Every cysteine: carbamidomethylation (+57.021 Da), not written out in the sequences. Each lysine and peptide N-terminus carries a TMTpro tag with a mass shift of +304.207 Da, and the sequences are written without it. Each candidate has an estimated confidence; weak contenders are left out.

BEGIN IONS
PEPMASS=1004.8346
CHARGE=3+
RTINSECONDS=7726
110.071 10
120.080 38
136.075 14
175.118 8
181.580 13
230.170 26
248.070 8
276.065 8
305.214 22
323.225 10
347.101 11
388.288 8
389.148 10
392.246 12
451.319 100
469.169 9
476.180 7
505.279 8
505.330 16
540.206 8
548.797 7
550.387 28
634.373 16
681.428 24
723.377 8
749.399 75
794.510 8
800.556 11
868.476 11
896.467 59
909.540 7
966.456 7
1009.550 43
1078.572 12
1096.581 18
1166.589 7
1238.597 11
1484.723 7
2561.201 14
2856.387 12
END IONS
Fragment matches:
451.319: y1 +K
550.387: y2 +V
681.428: y3 +M
794.510: y4 +I
909.540: y5 +D
392.246: b1 +S
505.330: b2 +I
634.373: b3 +E
749.399: b4 +D
896.467: b5 +F
1009.550: b6 +L
1096.581: b7 +S
1484.723: b10 +CLD
1078.572: b7-H2O
1238.597: b8-H2O
868.476: a5
248.070: SC internal
276.065: CD internal
347.101: ACD internal
389.148: CLD internal
476.180: SCLD internal
120.080: immonium F
305.214: cleaved tag
Peptide call: SIEDFLSCLDSATEACDIMVK
Certainty: 99%
Modifications: only the fixed ones | Molecular formula: C116[13C]14H212N26[15N]4O44S3 | Source protein: E3 UFM1-protein ligase 1 (Ufl1, Q8CCJ3) | Precursor neutral mass: 3011.482 Da

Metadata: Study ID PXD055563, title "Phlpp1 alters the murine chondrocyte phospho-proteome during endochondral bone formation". Source species: Mus musculus. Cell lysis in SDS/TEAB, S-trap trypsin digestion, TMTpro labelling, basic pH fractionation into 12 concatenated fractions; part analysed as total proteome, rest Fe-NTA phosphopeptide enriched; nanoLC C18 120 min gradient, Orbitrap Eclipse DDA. The sample: material: chondrocytes; extract: total protein (unenriched); fraction: 05. For digestion, trypsin was used.